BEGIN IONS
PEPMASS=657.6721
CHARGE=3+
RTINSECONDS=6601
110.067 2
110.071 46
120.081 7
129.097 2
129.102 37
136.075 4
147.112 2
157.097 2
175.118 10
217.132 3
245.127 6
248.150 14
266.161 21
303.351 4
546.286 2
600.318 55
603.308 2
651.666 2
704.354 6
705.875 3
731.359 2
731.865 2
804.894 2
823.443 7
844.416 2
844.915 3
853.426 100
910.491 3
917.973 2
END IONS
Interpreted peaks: 175.118 is y1 +R, 823.443 is y6, 600.318 is y9^2 +GYR, 731.359 is y11^2 +FN[Deamidated], 804.894 is y12^2 +F, 853.426 is y13^2 +P, 266.161 is b2 +HK, 844.915 is y13-17^2, 248.150 is b2-18, 651.666 is parent-18^3, 217.132 is internal PF-28, 245.127 is internal PF, 110.071 is imm(H), 120.081 is imm(F), 136.075 is imm(Y), 731.865 is y11^2+i
Proposed peptide: HKPFFN[Deamidated]GYRPQFYIR
Confidence in the match: 90%
Formula: C96H131N25O21 | Theoretical neutral mass: 1969.9951 Da | Explained intensity: 80% | Bonds covered: 6 of 14 | Source protein: Elongation factor Tu (tuf, B9L7I8) | Position in protein: 325-339 | Observed mass: 1969.994 Da

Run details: Taxonomy: Nautilia sp. PV-1. Experimental condition: strain: PV-1; material: cells; genome: NZ_CP026530. Digestion: trypsin. The mass spectrometer used for acquisition was Q Exactive HF.